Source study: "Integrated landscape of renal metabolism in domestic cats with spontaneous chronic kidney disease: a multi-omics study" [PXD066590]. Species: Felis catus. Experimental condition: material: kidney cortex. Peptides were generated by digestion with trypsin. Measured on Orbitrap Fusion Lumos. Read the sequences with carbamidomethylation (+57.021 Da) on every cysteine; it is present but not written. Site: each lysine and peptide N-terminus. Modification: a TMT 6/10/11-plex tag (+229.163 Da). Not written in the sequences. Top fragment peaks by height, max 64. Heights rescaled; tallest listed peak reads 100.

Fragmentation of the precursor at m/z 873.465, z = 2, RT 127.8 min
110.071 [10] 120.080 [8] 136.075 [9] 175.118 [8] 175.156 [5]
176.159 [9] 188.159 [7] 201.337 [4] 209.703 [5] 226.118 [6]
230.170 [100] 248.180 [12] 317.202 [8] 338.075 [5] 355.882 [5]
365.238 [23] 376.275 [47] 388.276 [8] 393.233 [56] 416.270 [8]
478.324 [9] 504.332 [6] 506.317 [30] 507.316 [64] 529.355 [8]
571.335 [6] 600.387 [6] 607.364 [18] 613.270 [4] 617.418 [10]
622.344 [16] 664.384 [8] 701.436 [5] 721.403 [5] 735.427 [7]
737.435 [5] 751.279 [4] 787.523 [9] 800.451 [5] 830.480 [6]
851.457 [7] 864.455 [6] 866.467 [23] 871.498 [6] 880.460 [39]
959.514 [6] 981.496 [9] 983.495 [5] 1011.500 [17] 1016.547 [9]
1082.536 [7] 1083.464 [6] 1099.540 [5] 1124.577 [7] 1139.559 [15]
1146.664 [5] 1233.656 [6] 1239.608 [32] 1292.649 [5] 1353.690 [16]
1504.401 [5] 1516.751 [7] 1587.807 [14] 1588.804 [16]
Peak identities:
136.075	immonium Y
230.170	cleaved tag
365.238	a(1)
376.275	y(1)
393.233	b(1)
478.324	a(2)
506.317	b(2)
507.316	y(2)
607.364	b(3)
622.344	y(3)
664.384	b(4)
735.427	y(4)
864.455	precursor-H2O 2+
866.467	y(5)
880.460	b(6)
981.496	y(6)
1011.500	b(7)
1082.536	y(7)
1124.577	b(8)
1139.559	y(8)
1239.608	b(9)
1353.690	y(10)
Top candidate: YITGTDMLDMK
Match probability: 99%
Modifications: only the fixed ones | Formula: C71[13C]8H130N14[15N]2O23S2 | Theoretical neutral mass: 1744.9145 Da | Share of listed intensity explained: 66% | Bond coverage: 10 of 10 | Neutral mass: 1744.915 Da | Stretches of unproven order: none